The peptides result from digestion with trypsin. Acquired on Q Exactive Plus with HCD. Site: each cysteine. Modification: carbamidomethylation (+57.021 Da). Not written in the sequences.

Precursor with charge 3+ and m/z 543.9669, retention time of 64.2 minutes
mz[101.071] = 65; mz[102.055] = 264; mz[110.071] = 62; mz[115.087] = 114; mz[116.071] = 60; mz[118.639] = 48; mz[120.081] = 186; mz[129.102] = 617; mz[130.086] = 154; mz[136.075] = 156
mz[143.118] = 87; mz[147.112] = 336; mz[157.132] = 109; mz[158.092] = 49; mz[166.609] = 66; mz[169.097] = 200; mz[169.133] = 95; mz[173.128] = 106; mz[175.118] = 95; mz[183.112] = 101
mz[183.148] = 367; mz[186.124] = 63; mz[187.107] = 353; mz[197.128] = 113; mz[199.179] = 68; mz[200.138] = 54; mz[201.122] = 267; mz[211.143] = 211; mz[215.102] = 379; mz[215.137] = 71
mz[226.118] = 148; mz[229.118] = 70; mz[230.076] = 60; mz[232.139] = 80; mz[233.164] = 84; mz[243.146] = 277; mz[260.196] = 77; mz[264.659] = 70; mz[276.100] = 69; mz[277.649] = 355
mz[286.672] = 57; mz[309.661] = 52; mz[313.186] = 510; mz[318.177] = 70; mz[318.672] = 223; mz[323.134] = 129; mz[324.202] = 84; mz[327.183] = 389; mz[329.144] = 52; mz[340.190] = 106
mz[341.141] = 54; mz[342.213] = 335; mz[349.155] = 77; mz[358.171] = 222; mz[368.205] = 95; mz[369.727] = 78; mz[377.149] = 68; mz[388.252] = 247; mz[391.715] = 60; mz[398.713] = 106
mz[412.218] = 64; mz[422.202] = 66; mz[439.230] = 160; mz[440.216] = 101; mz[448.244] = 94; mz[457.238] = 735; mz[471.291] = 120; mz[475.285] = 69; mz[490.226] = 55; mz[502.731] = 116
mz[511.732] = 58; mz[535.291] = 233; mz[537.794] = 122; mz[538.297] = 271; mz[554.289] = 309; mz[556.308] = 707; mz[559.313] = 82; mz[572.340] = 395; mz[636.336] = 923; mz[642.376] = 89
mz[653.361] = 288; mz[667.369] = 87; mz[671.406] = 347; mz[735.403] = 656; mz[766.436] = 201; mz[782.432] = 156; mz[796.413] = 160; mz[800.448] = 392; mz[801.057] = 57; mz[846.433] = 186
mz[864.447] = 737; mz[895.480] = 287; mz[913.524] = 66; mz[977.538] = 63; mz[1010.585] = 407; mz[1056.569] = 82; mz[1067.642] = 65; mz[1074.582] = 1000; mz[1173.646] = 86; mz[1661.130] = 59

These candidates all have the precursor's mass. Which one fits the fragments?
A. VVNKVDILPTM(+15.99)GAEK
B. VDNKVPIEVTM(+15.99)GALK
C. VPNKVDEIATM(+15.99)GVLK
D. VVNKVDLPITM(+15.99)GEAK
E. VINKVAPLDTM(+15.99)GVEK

VDNKVPIEVTM(+15.99)GALK, listed as B. How many b and y ions does each candidate match? 2 for A, 22 for B, 10 for C, 2 for D and 1 for E.

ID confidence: secure
Annotated peaks: 102.06: E immonium; 129.10: y1-H2O; 130.09: y1-NH3; 147.11: y1; 169.13: internal VP-CO; 173.13: internal VT-CO; 183.11: internal VT-H2O; 183.15: internal PI-CO; 187.11: a2; 197.13: internal VP; 201.12: internal VT; 211.14: internal PI; 215.10: b2; 229.12: internal EV; 230.08: internal DN; 243.15: internal NK; 260.20: y2; 276.10: internal M(+15.99)GA; 286.67: y6-CH4SO²⁺; 318.18: b6-H2O²⁺; 318.67: y6²⁺; 327.18: b6²⁺; 329.14: b3; 342.21: internal NKV; 358.17: internal DNK; 368.21: y7²⁺; 377.15: internal TM(+15.99)GA; 388.25: y4; 439.23: b4-H2O; 440.22: b4-NH3; 448.24: b8²⁺; 457.24: b4; 471.29: y5-CH4SO; 535.29: y5; 537.79: y10²⁺; 556.31: b5; 572.34: y6-CH4SO; 636.34: y6; 642.38: y12-H2O²⁺; 653.36: b6; 671.41: y7-CH4SO; 735.40: y7; 766.44: b7; 800.45: y8-CH4SO; 846.43: y8-H2O; 864.45: y8; 895.48: b8; 977.54: y9; 1010.59: y10-CH4SO; 1056.57: y10-H2O; 1074.58: y10; 1173.65: y11